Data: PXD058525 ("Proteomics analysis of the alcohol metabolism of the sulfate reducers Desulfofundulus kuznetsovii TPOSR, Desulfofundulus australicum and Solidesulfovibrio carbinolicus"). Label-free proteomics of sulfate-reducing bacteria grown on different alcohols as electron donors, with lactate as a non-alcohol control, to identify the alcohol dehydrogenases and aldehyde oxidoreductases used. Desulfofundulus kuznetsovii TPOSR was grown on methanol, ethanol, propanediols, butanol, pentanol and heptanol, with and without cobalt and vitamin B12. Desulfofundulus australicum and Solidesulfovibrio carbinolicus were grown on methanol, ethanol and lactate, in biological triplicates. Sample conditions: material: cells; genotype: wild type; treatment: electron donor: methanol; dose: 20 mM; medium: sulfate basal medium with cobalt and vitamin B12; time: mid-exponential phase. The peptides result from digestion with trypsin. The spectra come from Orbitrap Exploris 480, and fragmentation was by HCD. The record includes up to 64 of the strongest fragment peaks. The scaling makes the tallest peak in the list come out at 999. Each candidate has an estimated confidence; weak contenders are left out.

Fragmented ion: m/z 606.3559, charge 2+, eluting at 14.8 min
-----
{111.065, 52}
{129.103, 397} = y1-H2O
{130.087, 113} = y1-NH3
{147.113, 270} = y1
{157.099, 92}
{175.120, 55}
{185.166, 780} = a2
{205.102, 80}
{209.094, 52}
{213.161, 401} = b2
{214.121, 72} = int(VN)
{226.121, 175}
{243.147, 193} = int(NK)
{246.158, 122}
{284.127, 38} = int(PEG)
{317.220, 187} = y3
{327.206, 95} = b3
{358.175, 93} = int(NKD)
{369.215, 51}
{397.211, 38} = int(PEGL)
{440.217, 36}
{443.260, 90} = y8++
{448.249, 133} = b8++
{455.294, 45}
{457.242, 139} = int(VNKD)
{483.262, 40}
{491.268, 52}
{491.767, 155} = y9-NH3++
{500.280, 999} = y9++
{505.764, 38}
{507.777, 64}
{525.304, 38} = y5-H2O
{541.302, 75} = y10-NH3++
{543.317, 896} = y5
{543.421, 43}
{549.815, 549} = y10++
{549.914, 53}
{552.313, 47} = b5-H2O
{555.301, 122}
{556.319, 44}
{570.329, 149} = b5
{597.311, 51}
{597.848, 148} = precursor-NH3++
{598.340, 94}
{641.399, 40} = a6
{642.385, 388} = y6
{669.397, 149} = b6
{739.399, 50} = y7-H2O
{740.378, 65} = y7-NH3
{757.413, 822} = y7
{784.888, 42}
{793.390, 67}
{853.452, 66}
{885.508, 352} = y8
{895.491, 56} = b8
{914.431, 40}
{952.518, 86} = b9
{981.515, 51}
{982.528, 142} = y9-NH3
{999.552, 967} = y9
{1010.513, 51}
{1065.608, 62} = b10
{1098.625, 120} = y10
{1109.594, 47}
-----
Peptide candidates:
  IVNKDVPEGLK (prob. 0.99)
Elemental formula: C54H94N14O17
Error: +4.2 ppm
Matched intensity: 84%
Precursor neutral mass: 1210.697 Da
Stretches of unproven order: P7-E8